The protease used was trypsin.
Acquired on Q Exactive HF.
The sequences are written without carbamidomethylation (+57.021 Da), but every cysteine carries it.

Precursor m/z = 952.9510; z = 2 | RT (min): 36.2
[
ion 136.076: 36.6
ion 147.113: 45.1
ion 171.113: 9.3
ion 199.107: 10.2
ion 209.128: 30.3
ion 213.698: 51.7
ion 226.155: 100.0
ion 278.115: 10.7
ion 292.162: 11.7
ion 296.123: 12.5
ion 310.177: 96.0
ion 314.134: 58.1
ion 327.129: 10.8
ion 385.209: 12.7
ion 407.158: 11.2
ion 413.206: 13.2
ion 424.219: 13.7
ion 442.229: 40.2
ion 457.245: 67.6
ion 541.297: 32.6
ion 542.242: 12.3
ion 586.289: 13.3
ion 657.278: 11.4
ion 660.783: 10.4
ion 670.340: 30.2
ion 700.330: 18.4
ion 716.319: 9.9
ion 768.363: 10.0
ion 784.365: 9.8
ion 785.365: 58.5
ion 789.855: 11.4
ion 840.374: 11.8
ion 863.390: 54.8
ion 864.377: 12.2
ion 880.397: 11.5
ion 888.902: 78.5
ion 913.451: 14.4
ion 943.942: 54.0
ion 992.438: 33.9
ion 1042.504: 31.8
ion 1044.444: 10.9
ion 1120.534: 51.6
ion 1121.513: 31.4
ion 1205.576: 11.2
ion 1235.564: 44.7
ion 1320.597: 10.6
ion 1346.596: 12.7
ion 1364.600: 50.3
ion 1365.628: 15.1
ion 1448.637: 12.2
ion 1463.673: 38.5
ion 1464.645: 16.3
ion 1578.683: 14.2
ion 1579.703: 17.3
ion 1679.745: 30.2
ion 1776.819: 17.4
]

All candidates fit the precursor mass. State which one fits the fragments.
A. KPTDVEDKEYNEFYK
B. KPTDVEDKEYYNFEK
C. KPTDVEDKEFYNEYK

A. The b and y ion matches total 26 for A, 22 for B and 22 for C.

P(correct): 0.99
Peaks accounted for: 136.076 is immonium Y, 147.113 is y1, 171.113 is PT-CO internal, 199.107 is PT internal, 209.128 is b2-NH3, 226.155 is b2, 278.115 is YN internal, 296.123 is PTD-H2O internal, 310.177 is y2, 314.134 is PTD internal, 407.158 is EYN internal, 413.206 is PTDV internal, 424.219 is b4-H2O, 442.229 is b4, 457.245 is y3, 541.297 is b5, 542.242 is PTDVE internal, 586.289 is y4, 670.340 is b6, 700.330 is y5, 716.319 is b12-NH3^2, 785.365 is b7, 789.855 is y12^2, 840.374 is y13^2, 863.390 is y6, 880.397 is y14-NH3^2, 888.902 is y14^2, 913.451 is b8, 943.942 is precursor-H2O^2, 992.438 is y7, 1042.504 is b9, 1120.534 is y8, 1205.576 is b10, 1235.564 is y9, 1346.596 is y10-H2O, 1364.600 is y10, 1448.637 is b12, 1463.673 is y11, 1578.683 is y12, 1679.745 is y13, 1776.819 is y14